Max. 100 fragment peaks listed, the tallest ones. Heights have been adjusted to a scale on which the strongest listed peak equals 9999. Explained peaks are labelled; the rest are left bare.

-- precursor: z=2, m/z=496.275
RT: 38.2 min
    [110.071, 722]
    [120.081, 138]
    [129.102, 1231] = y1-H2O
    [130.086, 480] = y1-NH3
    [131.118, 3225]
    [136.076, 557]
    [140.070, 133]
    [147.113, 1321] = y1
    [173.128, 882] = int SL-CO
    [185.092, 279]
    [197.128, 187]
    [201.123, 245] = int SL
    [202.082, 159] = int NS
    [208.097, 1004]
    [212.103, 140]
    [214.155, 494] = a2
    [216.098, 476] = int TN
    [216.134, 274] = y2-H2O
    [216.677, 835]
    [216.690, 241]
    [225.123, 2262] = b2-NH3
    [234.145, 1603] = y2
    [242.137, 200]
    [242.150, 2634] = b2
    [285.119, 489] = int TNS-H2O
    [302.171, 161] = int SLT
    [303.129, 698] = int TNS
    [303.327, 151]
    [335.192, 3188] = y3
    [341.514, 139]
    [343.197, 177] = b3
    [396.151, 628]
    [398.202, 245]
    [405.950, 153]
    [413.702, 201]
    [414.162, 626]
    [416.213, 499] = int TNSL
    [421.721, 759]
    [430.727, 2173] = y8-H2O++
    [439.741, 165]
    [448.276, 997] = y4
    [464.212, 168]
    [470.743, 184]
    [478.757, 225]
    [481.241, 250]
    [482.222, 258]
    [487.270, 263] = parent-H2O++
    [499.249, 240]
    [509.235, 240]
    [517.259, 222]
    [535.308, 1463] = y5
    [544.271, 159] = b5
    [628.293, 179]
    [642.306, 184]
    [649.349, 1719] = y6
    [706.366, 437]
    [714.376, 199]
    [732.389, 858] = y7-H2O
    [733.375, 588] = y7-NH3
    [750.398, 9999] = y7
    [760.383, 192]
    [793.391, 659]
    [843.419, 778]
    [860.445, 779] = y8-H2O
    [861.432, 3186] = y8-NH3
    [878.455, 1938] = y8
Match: IQTNSLTSK (prob. 0.99)
PTMs: none | Elemental formula: C41H74N12O16 | Theoretical neutral mass: 990.5346 Da | Backbone bonds with an ion: 8 of 8 | Neutral mass: 990.535 Da

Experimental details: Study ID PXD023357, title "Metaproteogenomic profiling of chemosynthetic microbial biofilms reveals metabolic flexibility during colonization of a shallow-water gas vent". The sample: organism: microbial mat metagenome (Epsilon- and Gammaproteobacteria); material: filamentous microbial biofilm; setting: shallow-water marine gas vent, about 3 m depth; extract: total protein, Laemmli buffer and urea, in-gel trypsin digest; method: label-free nanoLC-MS/MS, C18, Q Exactive HF, data-dependent acquisition. The proteins had been digested by trypsin.